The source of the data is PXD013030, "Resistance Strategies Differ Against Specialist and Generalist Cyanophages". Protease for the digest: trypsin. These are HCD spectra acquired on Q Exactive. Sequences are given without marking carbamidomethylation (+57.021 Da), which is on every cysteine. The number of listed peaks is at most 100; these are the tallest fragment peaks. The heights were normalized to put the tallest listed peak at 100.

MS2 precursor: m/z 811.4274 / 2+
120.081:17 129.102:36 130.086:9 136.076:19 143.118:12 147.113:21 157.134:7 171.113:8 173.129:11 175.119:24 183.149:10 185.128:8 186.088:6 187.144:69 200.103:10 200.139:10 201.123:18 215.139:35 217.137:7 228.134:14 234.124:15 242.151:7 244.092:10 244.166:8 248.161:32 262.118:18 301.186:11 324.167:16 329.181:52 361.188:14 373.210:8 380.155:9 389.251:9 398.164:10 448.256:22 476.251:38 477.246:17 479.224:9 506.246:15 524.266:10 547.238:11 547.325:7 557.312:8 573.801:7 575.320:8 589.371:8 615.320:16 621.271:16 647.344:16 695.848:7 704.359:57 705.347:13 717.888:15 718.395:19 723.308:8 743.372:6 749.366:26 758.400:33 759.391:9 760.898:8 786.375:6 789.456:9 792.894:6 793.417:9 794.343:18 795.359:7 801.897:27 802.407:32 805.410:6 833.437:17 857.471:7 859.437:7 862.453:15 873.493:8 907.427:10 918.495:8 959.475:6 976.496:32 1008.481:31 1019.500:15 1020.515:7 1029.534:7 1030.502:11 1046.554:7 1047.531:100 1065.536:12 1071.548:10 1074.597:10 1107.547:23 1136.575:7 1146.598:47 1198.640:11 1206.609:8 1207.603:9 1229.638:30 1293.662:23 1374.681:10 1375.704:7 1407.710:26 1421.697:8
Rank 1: TLNFVANIKDEETK
Estimated confidence: 0.99
Other candidates: none close
Monoisotopic mass: 1620.8359 Da | Bond coverage: 12 of 13 | Residues the ladder does not order: none
Marked peaks:
120.081  imm(F)
129.102  y1-H2O
130.086  y1-NH3
143.118  int VA-CO
147.113  y1
171.113  int VA
186.088  int AN
187.144  a2
200.139  int LN-CO
215.139  b2
228.134  int LN
234.124  int NF-CO
248.161  y2
262.118  int NF
301.186  a3
329.181  b3
361.188  int NFV
448.256  a4
476.251  b4
506.246  y4
524.266  y9++
547.325  a5
557.312  b5-H2O
573.801  y10++
575.320  b5
621.271  y5
647.344  y11++
695.848  y12-NH3++
704.359  y12++
743.372  b7-NH3
749.366  y6
760.898  y13++
862.453  y7
873.493  b8
959.475  y8-NH3
976.496  y8
1029.534  y9-H2O
1030.502  y9-NH3
1047.531  y9
1146.598  y10
1293.662  y11
1374.681  b12
1407.710  y12